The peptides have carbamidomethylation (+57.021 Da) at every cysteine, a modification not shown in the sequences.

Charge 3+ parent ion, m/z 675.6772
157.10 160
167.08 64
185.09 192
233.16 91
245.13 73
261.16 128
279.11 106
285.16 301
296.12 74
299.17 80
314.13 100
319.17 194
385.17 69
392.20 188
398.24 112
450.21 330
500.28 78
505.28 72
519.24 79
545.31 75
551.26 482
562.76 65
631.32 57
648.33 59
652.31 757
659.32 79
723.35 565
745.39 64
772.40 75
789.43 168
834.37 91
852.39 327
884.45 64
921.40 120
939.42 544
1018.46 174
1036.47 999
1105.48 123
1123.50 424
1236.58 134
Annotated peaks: {"1036.47": "y10", "652.31": "y6", "723.35": "y7", "939.42": "y9", "551.26": "y5", "1123.50": "y11", "450.21": "y4", "852.39": "y8", "285.16": "b3", "319.17": "y3", "185.09": "int SP", "392.20": "int LFM", "1018.46": "y10-18", "789.43": "b7", "157.10": "b2", "1236.58": "y12", "261.16": "int LF", "921.40": "y9-18", "398.24": "b4", "279.11": "int FM", "314.13": "int PSE", "233.16": "int LF-28", "834.37": "y8-18", "299.17": "int GQL", "659.32": "b6-17", "772.40": "b7-17", "545.31": "b5", "296.12": "int PSE-18", "245.13": "int MI", "505.28": "int LFMI", "385.17": "int PSEA", "167.08": "int SP-18"}
Call: VGQLFMIISPSEATTMSGR [0.99]
PTMs: none
Calculated monoisotopic mass: 2024.0071 Da
Error: +1.3 ppm
Intensity explained: 93%
Bonds covered: 14 of 18
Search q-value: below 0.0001
Protein match: Neutral ceramidase (SMACR_03841, A0A8S9A0L2)
Position in protein: 518-536
Species: Sordaria macrospora
Order not shown by the fragments: V1-G2, M6-I7, S17-R19

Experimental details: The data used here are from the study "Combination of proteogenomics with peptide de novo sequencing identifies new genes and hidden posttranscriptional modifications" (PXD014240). The sample derives from Sordaria macrospora. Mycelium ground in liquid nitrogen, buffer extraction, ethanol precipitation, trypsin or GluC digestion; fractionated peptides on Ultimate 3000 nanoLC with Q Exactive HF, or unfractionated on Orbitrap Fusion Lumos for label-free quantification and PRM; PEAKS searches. Experimental condition: strain: R19027 (wild type); genotype: wild type; genome: PRJNA391581; material: mycelium; time: 7 days; medium: BMM liquid medium; method: trypsin digestion, pH 8. Peptides were produced with trypsin as the protease.